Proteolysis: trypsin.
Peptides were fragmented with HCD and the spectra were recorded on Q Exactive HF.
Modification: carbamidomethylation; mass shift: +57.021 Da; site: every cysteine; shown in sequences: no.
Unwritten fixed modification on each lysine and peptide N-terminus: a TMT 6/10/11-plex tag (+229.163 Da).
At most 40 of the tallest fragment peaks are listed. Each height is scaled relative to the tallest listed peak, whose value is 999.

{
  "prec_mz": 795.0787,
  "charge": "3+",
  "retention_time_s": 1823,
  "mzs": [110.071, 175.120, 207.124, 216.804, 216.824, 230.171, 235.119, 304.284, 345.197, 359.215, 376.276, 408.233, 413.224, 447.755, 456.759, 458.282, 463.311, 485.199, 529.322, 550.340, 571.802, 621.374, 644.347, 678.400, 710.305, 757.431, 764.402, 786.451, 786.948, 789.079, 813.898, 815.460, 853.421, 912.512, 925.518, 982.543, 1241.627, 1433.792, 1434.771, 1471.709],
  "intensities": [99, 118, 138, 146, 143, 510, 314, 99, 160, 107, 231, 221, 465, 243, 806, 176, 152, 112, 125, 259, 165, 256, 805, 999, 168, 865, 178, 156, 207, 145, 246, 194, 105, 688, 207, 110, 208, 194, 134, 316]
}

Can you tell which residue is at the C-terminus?
K, that is, lysine.

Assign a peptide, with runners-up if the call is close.
DLADLPAGGSDTEPHGASSK (99%)

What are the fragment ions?
- 110.071: H immonium
- 207.124: int. PH-CO
- 230.171: intact tag
- 235.119: int. PH
- 345.197: b1
- 376.276: y1
- 408.233: y6++
- 447.755: y7-H2O++
- 456.759: y7++
- 458.282: b2
- 463.311: y2
- 485.199: int. PAGGSD
- 529.322: b3
- 550.340: y3
- 571.802: y9++
- 621.374: y4
- 644.347: b4
- 678.400: y5
- 757.431: b5
- 789.079: precursor-H2O+++
- 813.898: y15++
- 815.460: y6
- 853.421: b15++
- 912.512: y7
- 925.518: b7
- 982.543: b8
- 1241.627: b11
- 1471.709: b13